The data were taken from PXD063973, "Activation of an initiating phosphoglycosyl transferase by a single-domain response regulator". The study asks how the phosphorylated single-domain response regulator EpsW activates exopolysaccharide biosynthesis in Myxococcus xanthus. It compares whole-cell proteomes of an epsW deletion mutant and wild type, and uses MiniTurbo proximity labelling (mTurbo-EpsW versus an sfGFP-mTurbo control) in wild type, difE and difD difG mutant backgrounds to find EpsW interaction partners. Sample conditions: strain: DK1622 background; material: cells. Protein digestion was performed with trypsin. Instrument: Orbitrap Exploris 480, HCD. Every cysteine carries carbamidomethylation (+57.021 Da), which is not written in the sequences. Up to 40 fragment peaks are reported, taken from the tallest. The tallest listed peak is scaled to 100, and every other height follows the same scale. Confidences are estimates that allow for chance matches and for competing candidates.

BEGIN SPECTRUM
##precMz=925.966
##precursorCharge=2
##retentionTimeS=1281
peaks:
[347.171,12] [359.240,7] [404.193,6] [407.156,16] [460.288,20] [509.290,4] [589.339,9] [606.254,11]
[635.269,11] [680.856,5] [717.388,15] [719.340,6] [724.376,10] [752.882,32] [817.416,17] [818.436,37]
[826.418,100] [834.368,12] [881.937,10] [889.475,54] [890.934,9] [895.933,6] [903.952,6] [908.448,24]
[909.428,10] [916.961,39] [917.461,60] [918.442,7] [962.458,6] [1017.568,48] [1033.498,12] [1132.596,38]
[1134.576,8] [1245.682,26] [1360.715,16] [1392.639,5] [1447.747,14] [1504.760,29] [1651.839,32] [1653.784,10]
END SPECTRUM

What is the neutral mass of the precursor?
1849.917 Da [(m/z − 1.00728) × 2].

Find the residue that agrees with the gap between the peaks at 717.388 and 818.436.
Subtraction gives 101.048, which matches the residue mass of threonine (T) (101.048).

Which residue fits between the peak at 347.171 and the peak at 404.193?
Spacing 57.022 -> glycine (G), residue mass 57.021.

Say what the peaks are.
b3 = 347.171; y3 = 359.240; b4 = 404.193; internal FGSD = 407.156; y4 = 460.288; y9^2 = 509.290; b6 = 606.254; y12^2 = 680.856; y6 = 717.388; b7 = 719.340; y13^2 = 724.376; y14^2 = 752.882; y15-H2O^2 = 817.416; y7 = 818.436; y15^2 = 826.418; b8 = 834.368; y16-NH3^2 = 881.937; y8 = 889.475; p-H2O^2 = 916.961; p-NH3^2 = 917.461; b9 = 962.458; y9 = 1017.568; b10 = 1033.498; y10 = 1132.596; y11 = 1245.682; y12 = 1360.715; y13 = 1447.747; y14 = 1504.760; y15 = 1651.839

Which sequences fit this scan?
AQFGSDLDKATQETLAR
Reliability: firm

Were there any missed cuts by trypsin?
The missed-cleavage count is 1, with no cut after K9.

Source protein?
ATP synthase subunit alpha (atpA, Q1CWT2), residues 396 to 412.